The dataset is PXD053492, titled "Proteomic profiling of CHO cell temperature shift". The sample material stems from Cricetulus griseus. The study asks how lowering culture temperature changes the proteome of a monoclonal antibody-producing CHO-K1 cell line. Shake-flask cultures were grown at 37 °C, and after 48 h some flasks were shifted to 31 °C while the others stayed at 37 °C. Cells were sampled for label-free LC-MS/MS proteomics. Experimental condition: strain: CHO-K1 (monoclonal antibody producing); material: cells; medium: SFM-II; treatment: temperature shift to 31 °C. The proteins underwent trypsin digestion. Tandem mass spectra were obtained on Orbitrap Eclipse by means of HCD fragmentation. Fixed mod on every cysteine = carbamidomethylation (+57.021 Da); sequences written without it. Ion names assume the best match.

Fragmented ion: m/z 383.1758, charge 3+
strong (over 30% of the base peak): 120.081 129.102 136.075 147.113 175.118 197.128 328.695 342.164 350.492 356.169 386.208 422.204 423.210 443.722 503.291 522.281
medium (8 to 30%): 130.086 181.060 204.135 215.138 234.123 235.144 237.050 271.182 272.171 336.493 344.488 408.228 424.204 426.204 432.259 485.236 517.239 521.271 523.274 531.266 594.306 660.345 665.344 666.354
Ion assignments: {"175.118": "y(1)", "272.171": "y(2)", "271.182": "y(4)++", "328.695": "y(5)++", "386.208": "y(6)++", "443.722": "y(7)++", "517.239": "y(8)++"}
Suggested sequence: NM[+15.9949]DDDRIPR
Confidence: very strong, 99%
Theoretical neutral mass: 1146.5088 Da
Intensity explained: 23%
Backbone bonds with an ion: 7 of 8
Species: Cricetulus griseus
Order taken from the database: R6-I7